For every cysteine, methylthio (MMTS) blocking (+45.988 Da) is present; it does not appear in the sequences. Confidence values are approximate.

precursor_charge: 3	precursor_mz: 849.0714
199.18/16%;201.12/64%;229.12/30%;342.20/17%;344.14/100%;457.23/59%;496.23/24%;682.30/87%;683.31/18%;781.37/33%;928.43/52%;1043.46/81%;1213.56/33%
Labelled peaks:
- y4, 496.23
- y6 +GE, 682.30
- y7 +V, 781.37
- y8 +F, 928.43
- y9 +D, 1043.46
- y11 +GL, 1213.56
- b2 +DL, 229.12
- b3 +D, 344.14
- b4 +L, 457.23
- a2, 201.12
- internal LDL, 342.20
Proposed peptide: DLDLLSSQLSEMGLDFVGEDAYK, 90%
Bonds covered: 9 of 22
Protein: Transcriptional regulatory protein SIN3 (SIN3, P22579)
Protein positions: 1183-1205
Measured neutral mass: 2544.192 Da

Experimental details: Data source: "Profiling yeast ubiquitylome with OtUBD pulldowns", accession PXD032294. The sample was obtained from Saccharomyces cerevisiae. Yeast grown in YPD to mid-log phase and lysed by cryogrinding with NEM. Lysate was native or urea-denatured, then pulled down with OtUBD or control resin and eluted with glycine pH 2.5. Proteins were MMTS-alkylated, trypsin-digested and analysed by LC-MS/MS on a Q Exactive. Experimental condition: material: whole cell lysate, affinity pulldown eluate; medium: YPD; time: mid-exponential phase. The sample was digested using trypsin. Data acquired on Q Exactive.